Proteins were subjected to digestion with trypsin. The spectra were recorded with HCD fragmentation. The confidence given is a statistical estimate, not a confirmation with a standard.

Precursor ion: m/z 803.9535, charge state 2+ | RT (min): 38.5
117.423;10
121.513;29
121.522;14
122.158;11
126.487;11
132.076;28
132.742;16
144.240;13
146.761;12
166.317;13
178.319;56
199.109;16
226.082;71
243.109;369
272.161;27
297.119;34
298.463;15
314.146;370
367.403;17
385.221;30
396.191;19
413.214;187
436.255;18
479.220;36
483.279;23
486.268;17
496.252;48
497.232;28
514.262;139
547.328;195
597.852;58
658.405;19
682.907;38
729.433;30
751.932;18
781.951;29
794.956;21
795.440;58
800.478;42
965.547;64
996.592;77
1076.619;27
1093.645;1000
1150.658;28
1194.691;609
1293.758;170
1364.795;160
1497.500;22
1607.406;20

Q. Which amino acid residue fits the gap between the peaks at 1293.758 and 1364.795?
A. The gap is 71.037, which matches alanine (A), residue mass 71.037.

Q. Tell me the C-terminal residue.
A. K, that is, lysine.

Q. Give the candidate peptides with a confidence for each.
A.
- NQAVTPPVAAANGLRK (0.99)

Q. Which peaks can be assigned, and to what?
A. 199.11: internal-TP, 226.08: b2-NH3, 243.11: b2, 272.16: internal-AVT, 297.12: b3-NH3, 314.15: b3, 385.22: a4, 396.19: b4-NH3, 413.21: b4, 436.26: internal-PPVAA, 486.27: a5, 496.25: b5-H2O, 497.23: b5-NH3, 514.26: b5, 547.33: y11^2+, 597.85: y12^2+, 658.41: y6, 682.91: y14^2+, 729.43: y7, 794.96: precursor-H2O^2+, 795.44: precursor-NH3^2+, 800.48: y8, 996.59: y10, 1076.62: y11-NH3, 1093.65: y11, 1194.69: y12, 1293.76: y13, 1364.80: y14

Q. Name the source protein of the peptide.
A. 60Kd inner membrane protein-domain containing protein (FGENESH: predicted gene_13.25, A0A0K3CL17, Rhodotorula toruloides), residues 463 to 478.

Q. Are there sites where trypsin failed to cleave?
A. 1, C-terminal to R15.

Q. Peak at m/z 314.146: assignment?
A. m/z 314.146 is b3: the first 3 residues (NQA), charge 1+.

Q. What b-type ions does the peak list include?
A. b2, b3, b4 and b5.